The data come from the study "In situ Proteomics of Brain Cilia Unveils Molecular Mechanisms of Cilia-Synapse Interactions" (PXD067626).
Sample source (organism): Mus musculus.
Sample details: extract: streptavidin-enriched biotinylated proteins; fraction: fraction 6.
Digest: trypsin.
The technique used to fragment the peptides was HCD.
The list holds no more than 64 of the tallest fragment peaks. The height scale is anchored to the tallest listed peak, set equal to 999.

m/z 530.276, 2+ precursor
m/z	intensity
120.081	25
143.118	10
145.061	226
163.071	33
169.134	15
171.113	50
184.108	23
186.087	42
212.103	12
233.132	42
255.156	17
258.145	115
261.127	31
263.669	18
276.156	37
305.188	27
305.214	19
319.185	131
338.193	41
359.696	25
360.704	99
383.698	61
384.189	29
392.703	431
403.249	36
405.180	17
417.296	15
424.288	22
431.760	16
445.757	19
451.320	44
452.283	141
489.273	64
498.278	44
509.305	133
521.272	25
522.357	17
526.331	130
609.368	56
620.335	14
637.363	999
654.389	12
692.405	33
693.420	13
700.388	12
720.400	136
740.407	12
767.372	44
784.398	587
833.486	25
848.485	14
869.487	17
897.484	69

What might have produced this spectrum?
[TMTpro]-FGQM[Oxidation]LGS
ID confidence: firm, 98%

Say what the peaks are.
120.081 is F immonium; 143.118 is internal-LG-28; 145.061 is y2-18; 163.071 is y2; 171.113 is internal-LG; 186.087 is internal-GQ; 233.132 is internal-M[Oxidation]L-28; 258.145 is y3-18; 261.127 is internal-M[Oxidation]L; 276.156 is y3; 305.214 is whole tag; 405.180 is y4-18; 424.288 is a1; 452.283 is b1; 498.278 is precursor-64^2; 509.305 is b2; 521.272 is precursor-18^2; 609.368 is a3; 620.335 is b3-17; 637.363 is b3; 720.400 is b4-64; 767.372 is b4-17; 784.398 is b4; 833.486 is b5-64; 869.487 is a5; 897.484 is b5

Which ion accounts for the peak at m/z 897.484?
m/z 897.484, ion b5, the first 5 residues (FGQML), charge 1+.

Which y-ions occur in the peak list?
y2 and y3.

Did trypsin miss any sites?
None were missed.